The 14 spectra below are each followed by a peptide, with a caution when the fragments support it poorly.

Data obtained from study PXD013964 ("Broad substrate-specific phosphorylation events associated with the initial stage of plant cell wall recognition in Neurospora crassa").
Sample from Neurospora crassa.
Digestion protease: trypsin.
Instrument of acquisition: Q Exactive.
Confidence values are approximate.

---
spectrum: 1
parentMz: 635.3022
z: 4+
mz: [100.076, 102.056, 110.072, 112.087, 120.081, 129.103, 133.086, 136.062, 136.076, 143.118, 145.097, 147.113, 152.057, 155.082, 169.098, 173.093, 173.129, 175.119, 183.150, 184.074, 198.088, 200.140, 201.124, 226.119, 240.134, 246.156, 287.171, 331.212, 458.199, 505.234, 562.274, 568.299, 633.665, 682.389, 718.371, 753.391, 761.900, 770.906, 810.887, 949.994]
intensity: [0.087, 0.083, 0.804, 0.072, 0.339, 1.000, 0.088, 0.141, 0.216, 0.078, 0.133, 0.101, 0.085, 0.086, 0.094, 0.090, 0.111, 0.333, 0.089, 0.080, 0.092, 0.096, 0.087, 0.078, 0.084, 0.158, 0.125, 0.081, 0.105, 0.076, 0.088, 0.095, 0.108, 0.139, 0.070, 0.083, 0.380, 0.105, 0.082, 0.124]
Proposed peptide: KASGVPAAHPLSRVNS(+79.97)S(+79.97)GVSHYR picked at isotope +1 (30%); or KASGVPAAHPLS(+79.97)RVNSS(+79.97)GVSHYR picked at isotope +1 (30%); or KASGVPAAHPLS(+79.97)RVNS(+79.97)SGVSHYR picked at isotope +1 (25%)
Positional isomers that this scan does not fully resolve.
Protein: Enhancer of mRNA-decapping protein 3 (NCU00427, Q7RXT2) | Species: Neurospora crassa | Observed mass: 2537.180 Da (M+1 peak)
Fragment ions, taking the likeliest candidate: y1 +R = 175.119, y4 +SHY = 562.274, y6 +GV = 718.371, b2 +KA = 200.140, b3 +S = 287.171, b8 = 682.389, y14-98^2+ = 810.887, internal-PAA = 240.134, H immonium = 110.072, R-17 immonium = 112.087, Y immonium = 136.076

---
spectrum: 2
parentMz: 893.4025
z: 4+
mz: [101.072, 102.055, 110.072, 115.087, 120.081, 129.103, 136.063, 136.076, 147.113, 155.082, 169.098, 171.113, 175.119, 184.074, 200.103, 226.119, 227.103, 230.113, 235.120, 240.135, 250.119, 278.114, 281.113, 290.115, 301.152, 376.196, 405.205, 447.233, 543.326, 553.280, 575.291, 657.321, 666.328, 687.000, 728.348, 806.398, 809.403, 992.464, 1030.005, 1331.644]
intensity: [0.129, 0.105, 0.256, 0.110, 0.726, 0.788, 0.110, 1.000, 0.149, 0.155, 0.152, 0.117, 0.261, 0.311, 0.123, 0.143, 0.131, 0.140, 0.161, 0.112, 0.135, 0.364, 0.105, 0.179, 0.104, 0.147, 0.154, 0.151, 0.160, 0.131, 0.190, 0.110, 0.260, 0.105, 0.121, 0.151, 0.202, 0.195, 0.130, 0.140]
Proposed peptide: GSYNYNTQAVNSLPHDHGLAPEIGGS(+79.97)PHQAGSGR picked at isotope +2 (90%)
Cleavages seen: 5 of 33 | Protein: Cell pattern formation-associated protein asm-1 (Asm-1, Q1K6U0) | Species: Neurospora crassa | Observed mass: 3569.581 Da (M+2 peak) | Order not fixed by the main ion series: G1-S26, P27-H28, G31-G33
Fragment ions: y1 +R = 175.119, y4 +GSG = 376.196, y5 +A = 447.233, y6 +Q = 575.291, y8 +PH = 809.403, y8^2+ = 405.205, y11-98 = 992.464, y12-98^2+ = 553.280, y14-98 = 1331.644, y14-98^2+ = 666.328, y21-98^2+ = 1030.005, b3-18 = 290.115, internal-AP = 169.098, internal-AV = 171.113, internal-QA = 200.103, internal-PE = 227.103, internal-TQ = 230.113, internal-PH = 235.120, internal-YN-28 = 250.119, internal-YN = 278.114, internal-TQA = 301.152, Q immonium = 101.072, E immonium = 102.055, H immonium = 110.072, Y immonium = 136.076

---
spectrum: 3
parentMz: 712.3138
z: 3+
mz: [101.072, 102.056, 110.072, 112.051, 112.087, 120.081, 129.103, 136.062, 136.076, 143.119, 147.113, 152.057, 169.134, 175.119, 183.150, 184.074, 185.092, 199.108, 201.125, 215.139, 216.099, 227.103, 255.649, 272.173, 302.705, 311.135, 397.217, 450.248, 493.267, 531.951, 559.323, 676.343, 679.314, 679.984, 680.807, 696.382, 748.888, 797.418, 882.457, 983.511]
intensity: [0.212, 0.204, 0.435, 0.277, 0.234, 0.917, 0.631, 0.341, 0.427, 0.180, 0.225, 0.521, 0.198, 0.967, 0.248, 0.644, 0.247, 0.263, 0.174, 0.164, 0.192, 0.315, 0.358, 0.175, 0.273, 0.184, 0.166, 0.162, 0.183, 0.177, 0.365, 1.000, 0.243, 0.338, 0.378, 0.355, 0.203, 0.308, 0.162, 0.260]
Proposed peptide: RRNT(+79.97)GGNQYTDDPEFQR picked at isotope +1 (55%); or RRNTGGNQYT(+79.97)DDPEFQR picked at isotope +1 (15%)
Positional isomers that this scan does not fully resolve.
Observed mass: 2133.920 Da (M+1 peak)
Fragment ions, taking the likeliest candidate: y1 +R = 175.119, y3 +FQ = 450.248, y5 +PE = 676.343, b4-98^2+ = 255.649, b12-98^2+ = 680.807, prec-98^3+ = 679.314, Q immonium = 101.072, E immonium = 102.056, R-17 immonium = 112.087, F immonium = 120.081, Y immonium = 136.076

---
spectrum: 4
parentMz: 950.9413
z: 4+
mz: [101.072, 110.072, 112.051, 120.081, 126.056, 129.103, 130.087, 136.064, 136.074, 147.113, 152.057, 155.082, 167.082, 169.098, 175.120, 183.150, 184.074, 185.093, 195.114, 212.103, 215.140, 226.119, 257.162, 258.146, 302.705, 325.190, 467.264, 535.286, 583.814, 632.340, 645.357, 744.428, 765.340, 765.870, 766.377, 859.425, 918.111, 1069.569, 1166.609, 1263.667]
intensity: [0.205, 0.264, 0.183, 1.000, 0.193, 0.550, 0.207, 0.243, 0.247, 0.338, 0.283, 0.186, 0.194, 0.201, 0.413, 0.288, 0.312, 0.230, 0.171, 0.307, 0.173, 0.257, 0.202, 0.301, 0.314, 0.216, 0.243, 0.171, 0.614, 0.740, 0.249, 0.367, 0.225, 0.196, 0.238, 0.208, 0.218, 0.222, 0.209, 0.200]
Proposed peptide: S(+79.97)RKSNPNS(+79.97)PATVEPNLLEADFDDGGPSVVEQIQK picked at isotope +2 (25%); or SRKS(+79.97)NPNS(+79.97)PATVEPNLLEADFDDGGPSVVEQIQK picked at isotope +2 (10%); or SRKSNPNS(+79.97)PAT(+79.97)VEPNLLEADFDDGGPSVVEQIQK picked at isotope +2 (5%); or S(+79.97)RKS(+79.97)NPNSPATVEPNLLEADFDDGGPSVVEQIQK picked at isotope +2 (5%)
Positional isomers that this scan does not fully resolve.
Observed mass: 3799.736 Da (M+2 peak)
Fragment ions, taking the likeliest candidate: y1 +K = 147.113, y5 = 645.357, y6 +V = 744.428, y1-18 = 129.103, y1-17 = 130.087, y2-18 = 257.162, y2-17 = 258.146, internal-GGP = 212.103, Q immonium = 101.072, F immonium = 120.081

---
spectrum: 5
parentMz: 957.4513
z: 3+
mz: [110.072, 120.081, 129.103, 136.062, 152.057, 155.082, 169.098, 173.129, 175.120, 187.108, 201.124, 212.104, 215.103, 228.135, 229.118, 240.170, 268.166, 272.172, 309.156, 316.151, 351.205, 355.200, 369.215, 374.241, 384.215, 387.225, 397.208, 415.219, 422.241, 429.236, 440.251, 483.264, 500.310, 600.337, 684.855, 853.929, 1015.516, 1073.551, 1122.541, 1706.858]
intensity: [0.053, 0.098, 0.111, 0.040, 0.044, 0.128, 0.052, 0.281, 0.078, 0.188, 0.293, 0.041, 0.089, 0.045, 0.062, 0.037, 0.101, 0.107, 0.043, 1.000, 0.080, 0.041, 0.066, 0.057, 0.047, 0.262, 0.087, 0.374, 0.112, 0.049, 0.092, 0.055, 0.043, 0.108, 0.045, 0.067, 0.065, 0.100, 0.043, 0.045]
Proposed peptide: SLDVIPGLTAPNS(+79.97)TAGS(+79.97)ISGRDPEKQV picked at isotope +1 (25%); or SLDVIPGLTAPNST(+79.97)AGS(+79.97)ISGRDPEKQV picked at isotope +1 (20%); or SLDVIPGLT(+79.97)APNSTAGS(+79.97)ISGRDPEKQV picked at isotope +1 (15%); or SLDVIPGLTAPNS(+79.97)T(+79.97)AGSISGRDPEKQV picked at isotope +1 (10%)
Positional isomers that this scan does not fully resolve.
Observed mass: 2869.332 Da (M+1 peak)
Fragment ions, taking the likeliest candidate: y3 +KQV = 374.241, y5 +PE = 600.337, y9 = 1015.516, b2 +SL = 201.124, b3 +D = 316.151, b4 +V = 415.219, y2-18 = 228.135, y2-17 = 229.118, y22-98^2+ = 1122.541, b4-18 = 397.208, a2 = 173.129, a4 = 387.225, internal-PG = 155.082, internal-AP = 169.098, internal-DV-28 = 187.108, internal-PN = 212.104, internal-DV = 215.103, internal-IPG = 268.166, internal-PEK = 355.200, internal-PGLT = 369.215, internal-PGLTA = 440.251

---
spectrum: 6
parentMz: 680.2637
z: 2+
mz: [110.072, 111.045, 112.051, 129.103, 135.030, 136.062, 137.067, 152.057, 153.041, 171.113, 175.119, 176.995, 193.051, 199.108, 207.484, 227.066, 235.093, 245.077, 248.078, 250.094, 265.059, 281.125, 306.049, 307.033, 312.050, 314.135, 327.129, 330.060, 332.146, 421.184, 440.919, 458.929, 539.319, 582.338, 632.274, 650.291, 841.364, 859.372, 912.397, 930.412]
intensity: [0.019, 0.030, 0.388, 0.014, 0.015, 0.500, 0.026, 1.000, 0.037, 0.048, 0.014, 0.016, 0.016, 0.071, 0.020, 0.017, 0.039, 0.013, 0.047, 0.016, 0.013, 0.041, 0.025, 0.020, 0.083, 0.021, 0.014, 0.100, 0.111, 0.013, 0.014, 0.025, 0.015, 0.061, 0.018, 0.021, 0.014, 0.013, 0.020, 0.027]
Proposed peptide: SPNPEHGAS(+79.97)APTD (50%); or S(+79.97)PNPEHGASAPTD (10%)
Positional isomers that this scan does not fully resolve.
Observed mass: 1358.513 Da
Fragment ions, taking the likeliest candidate: y2 +TD = 235.093, y3 +P = 332.146, y3-18 = 314.135, b3-18 = 281.125, b9-98 = 859.372, b10-98 = 930.412, H immonium = 110.072

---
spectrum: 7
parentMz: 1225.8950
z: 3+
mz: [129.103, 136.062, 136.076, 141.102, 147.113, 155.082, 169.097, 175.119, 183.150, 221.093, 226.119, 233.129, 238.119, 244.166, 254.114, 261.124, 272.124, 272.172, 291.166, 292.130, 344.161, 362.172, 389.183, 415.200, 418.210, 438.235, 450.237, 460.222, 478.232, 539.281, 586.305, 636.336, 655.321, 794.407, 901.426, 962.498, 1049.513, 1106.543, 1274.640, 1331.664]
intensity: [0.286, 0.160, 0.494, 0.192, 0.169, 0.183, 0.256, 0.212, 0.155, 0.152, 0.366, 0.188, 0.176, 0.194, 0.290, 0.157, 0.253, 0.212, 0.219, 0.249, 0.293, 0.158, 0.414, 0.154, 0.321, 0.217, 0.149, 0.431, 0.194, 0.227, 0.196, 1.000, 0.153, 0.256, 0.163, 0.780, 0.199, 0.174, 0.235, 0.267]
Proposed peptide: SVYGAYPGPPSPAS(+79.97)PMPSSPYTAGPAGSPAGTPTFGSK picked at isotope +2 (35%); or SVYGAYPGPPS(+79.97)PASPMPSSPYTAGPAGSPAGTPTFGSK picked at isotope +2 (20%); or SVYGAYPGPPSPASPMPSS(+79.97)PYTAGPAGSPAGTPTFGSK picked at isotope +2 (20%); or SVYGAYPGPPSPASPMPS(+79.97)SPYTAGPAGSPAGTPTFGSK picked at isotope +2 (5%)
Positional isomers that this scan does not fully resolve.
Observed mass: 3674.663 Da (M+2 peak)
Fragment ions, taking the likeliest candidate: y1 +K = 147.113, y3 +GS = 291.166, y4 +F = 438.235, y5 +T = 539.281, y6 +P = 636.336, y8 +GT = 794.407, y10 +PA = 962.498, y11 +S = 1049.513, y12 +G = 1106.543, y14 +PA = 1274.640, y15 +G = 1331.664, b5 = 478.232, y1-18 = 129.103, b2-18 = 169.097, b4-18 = 389.183, b5-18 = 460.222, a5 = 450.237, internal-PG = 155.082, internal-YG = 221.093, internal-AGP = 226.119, internal-YP-28 = 233.129, internal-PSS-18 = 254.114, internal-YP = 261.124, internal-PSS = 272.124, internal-YGA = 292.130, internal-PYT-18 = 344.161, internal-PYT = 362.172, internal-YPGP = 415.200, Y immonium = 136.076

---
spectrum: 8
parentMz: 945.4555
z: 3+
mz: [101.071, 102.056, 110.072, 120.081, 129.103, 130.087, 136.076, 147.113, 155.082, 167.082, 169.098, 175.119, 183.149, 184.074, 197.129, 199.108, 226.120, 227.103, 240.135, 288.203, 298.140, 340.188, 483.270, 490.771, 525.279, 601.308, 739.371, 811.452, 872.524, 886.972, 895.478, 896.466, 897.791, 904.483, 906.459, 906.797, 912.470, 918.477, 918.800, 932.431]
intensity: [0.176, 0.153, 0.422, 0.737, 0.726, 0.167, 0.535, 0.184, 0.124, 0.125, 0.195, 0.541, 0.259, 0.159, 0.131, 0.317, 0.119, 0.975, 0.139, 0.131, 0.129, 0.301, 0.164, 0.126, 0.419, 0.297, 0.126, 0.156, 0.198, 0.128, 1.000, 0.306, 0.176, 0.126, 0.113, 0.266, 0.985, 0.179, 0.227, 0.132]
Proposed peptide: RVGTSPRPES(+79.97)PAASNSGDDLTIEQLR picked at isotope +1 (40%); or RVGTS(+79.97)PRPESPAASNSGDDLTIEQLR picked at isotope +1 (15%)
Positional isomers that this scan does not fully resolve.
Observed mass: 2833.345 Da (M+1 peak)
Fragment ions, taking the likeliest candidate: y1 +R = 175.119, y2 +L = 288.203, y7 = 872.524, b9^2+ = 490.771, b2-17^2+ = 120.081, b5-18 = 483.270, b10-98^2+ = 525.279, b19-98^2+ = 932.431, prec-98^3+ = 912.470, internal-PAA = 240.135, Q immonium = 101.071, E immonium = 102.056

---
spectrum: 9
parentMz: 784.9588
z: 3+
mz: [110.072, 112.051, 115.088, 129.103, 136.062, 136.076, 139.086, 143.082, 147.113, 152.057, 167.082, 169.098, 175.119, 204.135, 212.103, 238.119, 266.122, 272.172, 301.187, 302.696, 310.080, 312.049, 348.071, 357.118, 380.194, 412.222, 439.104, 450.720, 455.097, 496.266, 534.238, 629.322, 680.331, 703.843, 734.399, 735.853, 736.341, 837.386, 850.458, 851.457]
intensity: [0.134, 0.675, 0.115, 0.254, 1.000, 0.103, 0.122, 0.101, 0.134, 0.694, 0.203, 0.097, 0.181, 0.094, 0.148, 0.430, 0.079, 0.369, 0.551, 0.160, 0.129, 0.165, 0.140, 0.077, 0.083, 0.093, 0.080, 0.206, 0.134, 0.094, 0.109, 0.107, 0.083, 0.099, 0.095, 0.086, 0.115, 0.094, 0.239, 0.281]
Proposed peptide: AAS(+79.97)PALSDVDT(+79.97)PS(+79.97)S(+79.97)PAHQPGK (50%); or AAS(+79.97)PALS(+79.97)DVDTPS(+79.97)S(+79.97)PAHQPGK (20%); or AAS(+79.97)PALS(+79.97)DVDT(+79.97)PSS(+79.97)PAHQPGK (10%)
Positional isomers that this scan does not fully resolve.
Protein: INO80 chromatin remodeling complex (NCU01362, Q1K6N4) | Species: Neurospora crassa | Observed mass: 2351.855 Da
Fragment ions, taking the likeliest candidate: y1 +K = 147.113, y2 +G = 204.135, y3 +P = 301.187, y7 = 734.399, b2 +AA = 143.082, b3 +S(+79.97) = 310.080, y1-18 = 129.103, y4-17 = 412.222, y10-98^2+ = 534.238, b3-98 = 212.103, b5-98 = 380.194, a2 = 115.088, H immonium = 110.072

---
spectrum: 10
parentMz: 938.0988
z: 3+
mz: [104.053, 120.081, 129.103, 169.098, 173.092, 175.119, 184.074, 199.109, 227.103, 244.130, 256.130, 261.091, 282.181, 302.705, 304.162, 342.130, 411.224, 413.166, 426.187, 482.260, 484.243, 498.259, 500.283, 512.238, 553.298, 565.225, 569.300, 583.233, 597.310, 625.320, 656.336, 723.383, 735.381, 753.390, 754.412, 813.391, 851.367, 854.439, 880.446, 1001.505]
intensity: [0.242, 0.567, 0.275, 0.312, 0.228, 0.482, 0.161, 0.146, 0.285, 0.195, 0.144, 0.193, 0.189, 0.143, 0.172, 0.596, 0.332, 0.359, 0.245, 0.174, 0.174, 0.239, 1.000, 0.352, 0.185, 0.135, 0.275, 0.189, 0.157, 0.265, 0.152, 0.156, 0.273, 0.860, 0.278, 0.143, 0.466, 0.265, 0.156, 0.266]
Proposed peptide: STPEDAVLSPALEAAMEFTPSS(+79.97)PVER picked at isotope +1 (85%); or STPEDAVLSPALEAAMEFTPS(+79.97)SPVER picked at isotope +1 (5%)
Positional isomers that this scan does not fully resolve.
Cleavages seen: 4 of 25 | Protein: Involucrin repeat protein (NCU02793, V5IRA6) | Species: Neurospora crassa | Observed mass: 2811.275 Da (M+1 peak) | Order not fixed by the main ion series: S1-T19, P20-S22, P23-V24
Fragment ions, taking the likeliest candidate: y1 +R = 175.119, y2 +E = 304.162, y4 +PV = 500.283, y7 +PSS(+79.97) = 851.367, y7^2+ = 426.187, y5-98 = 569.300, y6-98 = 656.336, y7-98 = 753.390, y8-98 = 854.439, y9-98 = 1001.505, b6-18 = 583.233, internal-PA = 169.098, internal-TP = 199.109, internal-PE = 227.103, internal-SPA = 256.130, internal-ME = 261.091, internal-PAL = 282.181, internal-PED = 342.130, internal-PALE = 411.224, internal-PEDA = 413.166, internal-PALEA = 482.260, internal-PEDAV = 512.238, internal-PALEAA = 553.298, internal-PEDAVL = 625.320, M immonium = 104.053, F immonium = 120.081

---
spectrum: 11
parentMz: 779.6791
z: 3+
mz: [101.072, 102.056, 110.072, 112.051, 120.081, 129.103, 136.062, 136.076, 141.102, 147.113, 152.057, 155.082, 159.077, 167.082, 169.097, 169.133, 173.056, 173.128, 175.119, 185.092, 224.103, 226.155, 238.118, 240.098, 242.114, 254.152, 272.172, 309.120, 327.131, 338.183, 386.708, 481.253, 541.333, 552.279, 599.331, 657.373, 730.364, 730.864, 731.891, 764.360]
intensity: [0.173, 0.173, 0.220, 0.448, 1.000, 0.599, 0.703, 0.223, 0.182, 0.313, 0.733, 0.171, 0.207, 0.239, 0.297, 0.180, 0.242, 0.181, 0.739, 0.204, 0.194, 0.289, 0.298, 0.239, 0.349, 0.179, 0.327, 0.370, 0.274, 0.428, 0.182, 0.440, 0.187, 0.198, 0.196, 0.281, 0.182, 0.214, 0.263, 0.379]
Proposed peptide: ASTIQS(+79.97)PVKDTSEM(+15.99)PDTFER picked at isotope +2 (35%); or ASTIQSPVKDTS(+79.97)EM(+15.99)PDTFER picked at isotope +2 (15%); or ASTIQSPVKDT(+79.97)SEM(+15.99)PDTFER picked at isotope +2 (5%)
Positional isomers that this scan does not fully resolve.
Observed mass: 2336.015 Da (M+2 peak)
Fragment ions, taking the likeliest candidate: y1 +R = 175.119, y4 +TFE = 552.279, y6 +PD = 764.360, b2 +AS = 159.077, b3-18 = 242.114, Q immonium = 101.072, E immonium = 102.056, F immonium = 120.081

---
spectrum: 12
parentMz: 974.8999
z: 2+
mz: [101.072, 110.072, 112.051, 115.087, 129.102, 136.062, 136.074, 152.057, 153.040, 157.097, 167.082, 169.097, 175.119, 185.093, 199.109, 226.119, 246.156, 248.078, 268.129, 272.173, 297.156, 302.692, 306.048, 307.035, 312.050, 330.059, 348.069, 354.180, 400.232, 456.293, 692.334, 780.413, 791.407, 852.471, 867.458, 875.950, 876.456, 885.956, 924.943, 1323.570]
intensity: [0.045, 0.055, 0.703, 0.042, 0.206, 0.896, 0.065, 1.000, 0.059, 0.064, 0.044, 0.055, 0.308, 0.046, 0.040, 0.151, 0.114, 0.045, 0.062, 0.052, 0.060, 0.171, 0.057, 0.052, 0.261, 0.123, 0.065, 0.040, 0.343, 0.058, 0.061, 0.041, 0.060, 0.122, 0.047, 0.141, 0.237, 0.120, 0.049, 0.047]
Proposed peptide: S(+79.97)PTMQSDNSEVYEPAGR picked at isotope +1 (70%); or SPT(+79.97)MQSDNSEVYEPAGR picked at isotope +1 (10%)
Positional isomers that this scan does not fully resolve.
Observed mass: 1947.785 Da (M+1 peak)
Fragment ions, taking the likeliest candidate: y1 +R = 175.119, y4 +PAG = 400.232, y6 +YE = 692.334, y7 +V = 791.407, y12 = 1323.570, b2-98 = 167.082, b3-98 = 268.129, Q immonium = 101.072, Y immonium = 136.074

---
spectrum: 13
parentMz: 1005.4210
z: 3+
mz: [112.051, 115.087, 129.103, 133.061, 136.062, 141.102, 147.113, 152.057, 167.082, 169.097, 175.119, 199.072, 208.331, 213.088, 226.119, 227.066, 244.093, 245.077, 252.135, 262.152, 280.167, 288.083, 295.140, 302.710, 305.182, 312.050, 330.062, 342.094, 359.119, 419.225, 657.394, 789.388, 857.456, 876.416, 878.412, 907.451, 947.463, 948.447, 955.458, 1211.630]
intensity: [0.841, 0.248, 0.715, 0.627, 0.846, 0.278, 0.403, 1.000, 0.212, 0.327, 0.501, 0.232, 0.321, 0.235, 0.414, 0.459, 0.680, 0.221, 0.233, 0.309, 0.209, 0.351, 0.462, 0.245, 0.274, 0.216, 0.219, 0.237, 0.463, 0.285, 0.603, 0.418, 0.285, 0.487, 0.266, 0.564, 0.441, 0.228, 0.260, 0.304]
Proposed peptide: DQDES(+79.97)PATESTEDVSMPDAAAEPVADKK picked at isotope +1 (30%); or DQDESPATESTEDVS(+79.97)MPDAAAEPVADKK picked at isotope +1 (15%); or DQDESPAT(+79.97)ESTEDVSMPDAAAEPVADKK picked at isotope +1 (5%); or DQDESPATES(+79.97)TEDVSMPDAAAEPVADKK picked at isotope +1 (5%)
Positional isomers that this scan does not fully resolve.
Observed mass: 3013.241 Da (M+1 peak)
Fragment ions, taking the likeliest candidate: y1 +K = 147.113, y6 = 657.394, y12 = 1211.630, b2 +DQ = 244.093, b3 +D = 359.119, y1-18 = 129.103, y17-17^2+ = 878.412, b2-17 = 227.066, b3-17 = 342.094

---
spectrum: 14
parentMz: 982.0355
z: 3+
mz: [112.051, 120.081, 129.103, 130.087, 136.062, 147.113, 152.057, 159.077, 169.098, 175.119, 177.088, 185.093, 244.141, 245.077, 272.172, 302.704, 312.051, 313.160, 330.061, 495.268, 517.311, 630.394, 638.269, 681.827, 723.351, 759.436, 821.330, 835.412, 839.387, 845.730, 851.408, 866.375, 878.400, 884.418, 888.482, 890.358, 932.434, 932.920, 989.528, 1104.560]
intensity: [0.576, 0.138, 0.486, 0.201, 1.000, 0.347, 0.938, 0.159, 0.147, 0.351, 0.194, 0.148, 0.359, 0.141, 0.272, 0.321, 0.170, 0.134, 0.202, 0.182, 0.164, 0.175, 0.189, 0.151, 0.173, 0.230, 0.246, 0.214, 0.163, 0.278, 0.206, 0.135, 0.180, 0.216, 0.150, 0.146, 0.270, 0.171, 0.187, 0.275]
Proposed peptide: RSS(+79.97)NLS(+79.97)NS(+79.97)S(+79.97)TLDEEDTEELRVDK (25%); or RS(+79.97)SNLS(+79.97)NS(+79.97)S(+79.97)TLDEEDTEELRVDK (15%); or RSS(+79.97)NLS(+79.97)NSS(+79.97)T(+79.97)LDEEDTEELRVDK (15%); or RSS(+79.97)NLS(+79.97)NS(+79.97)ST(+79.97)LDEEDTEELRVDK (10%)
Positional isomers that this scan does not fully resolve.
Observed mass: 2943.085 Da
Fragment ions, taking the likeliest candidate: y1 +K = 147.113, y4 +RVD = 517.311, y5 +L = 630.394, y6 +E = 759.436, y7 +E = 888.482, y8 +T = 989.528, y8^2+ = 495.268, y9 +D = 1104.560, y11^2+ +EE = 681.827, b2 +RS = 244.141, b5 +S(+79.97)NL = 638.269, y1-18 = 129.103, y1-17 = 130.087, b3-98 = 313.160, b7-98 = 821.330